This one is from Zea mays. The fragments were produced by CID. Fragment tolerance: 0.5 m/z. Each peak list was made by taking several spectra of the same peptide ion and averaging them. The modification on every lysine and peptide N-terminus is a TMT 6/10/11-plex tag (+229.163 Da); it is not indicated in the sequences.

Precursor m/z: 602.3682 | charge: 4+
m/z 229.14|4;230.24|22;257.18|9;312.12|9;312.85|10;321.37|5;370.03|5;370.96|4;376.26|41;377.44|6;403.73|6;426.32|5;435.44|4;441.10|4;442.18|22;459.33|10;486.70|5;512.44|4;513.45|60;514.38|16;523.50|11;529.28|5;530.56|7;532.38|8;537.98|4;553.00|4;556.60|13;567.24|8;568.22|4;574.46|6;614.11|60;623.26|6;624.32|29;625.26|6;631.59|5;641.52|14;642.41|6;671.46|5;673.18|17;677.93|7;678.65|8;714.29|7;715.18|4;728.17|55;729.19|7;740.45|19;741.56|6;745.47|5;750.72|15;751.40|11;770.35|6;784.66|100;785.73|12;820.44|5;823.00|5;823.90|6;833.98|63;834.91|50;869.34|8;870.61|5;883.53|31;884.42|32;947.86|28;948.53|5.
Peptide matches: {"VISGPGEKPMIVVQHK": 0.99}
Modifications: only the fixed ones | Monoisotopic mass: 2405.4437 Da | Cleavages seen: 10 of 15 | Order not fixed by the main ion series: V1-I2, G4-G6, P9-M10
Peaks accounted for:
y1	376.26
y2	513.45
y2²⁺	257.18
y3	641.52
y10³⁺	556.60
b2	442.18
b3	529.28
b7	869.34
b8²⁺	614.11
b10²⁺	728.17
b11²⁺	784.66
b13²⁺	883.53
b14²⁺	947.86
y3-NH3	624.32
y4 or b6	740.45
y10²⁺ or b12²⁺	833.98
y1 13C	377.44
y2 13C	514.38
y3-NH3 13C	625.26
y3 13C	642.41